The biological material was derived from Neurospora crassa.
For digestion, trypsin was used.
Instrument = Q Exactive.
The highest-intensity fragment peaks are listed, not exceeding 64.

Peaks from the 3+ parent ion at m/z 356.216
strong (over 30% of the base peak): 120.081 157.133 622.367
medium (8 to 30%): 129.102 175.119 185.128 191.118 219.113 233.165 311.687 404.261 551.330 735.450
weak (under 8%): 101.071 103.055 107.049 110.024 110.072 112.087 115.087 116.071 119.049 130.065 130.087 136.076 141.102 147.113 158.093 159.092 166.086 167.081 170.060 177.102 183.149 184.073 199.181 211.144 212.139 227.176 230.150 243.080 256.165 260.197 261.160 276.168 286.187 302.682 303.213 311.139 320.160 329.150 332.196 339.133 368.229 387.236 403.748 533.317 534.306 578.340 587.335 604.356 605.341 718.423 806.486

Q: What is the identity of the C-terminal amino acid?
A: R, arginine.

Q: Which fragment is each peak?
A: 112.087 [imm. R-NH3] | 120.081 [imm. F] | 157.133 [internal-AI-CO] | 158.093 [y1-NH3] | 175.119 [y1] | 185.128 [internal-AI] | 191.118 [internal-FA-CO] | 212.139 [internal-TK-H2O] | 219.113 [internal-FA] | 230.150 [internal-TK] | 233.165 [a2] | 256.165 [internal-AIA] | 261.160 [b2] | 276.168 [y4++] | 286.187 [y2-NH3] | 302.682 [y5-H2O++] | 303.213 [y2] | 311.687 [y5++] | 320.160 [internal-AFT] | 332.196 [b3] | 368.229 [y6++] | 387.236 [y3-NH3] | 403.748 [y7++] | 404.261 [y3] | 533.317 [y4-H2O] | 534.306 [y4-NH3] | 551.330 [y4] | 604.356 [y5-H2O] | 605.341 [y5-NH3] | 622.367 [y5] | 718.423 [y6-NH3] | 735.450 [y6] | 806.486 [y7]

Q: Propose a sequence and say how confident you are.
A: LFAIAFTKR
P(correct): 0.99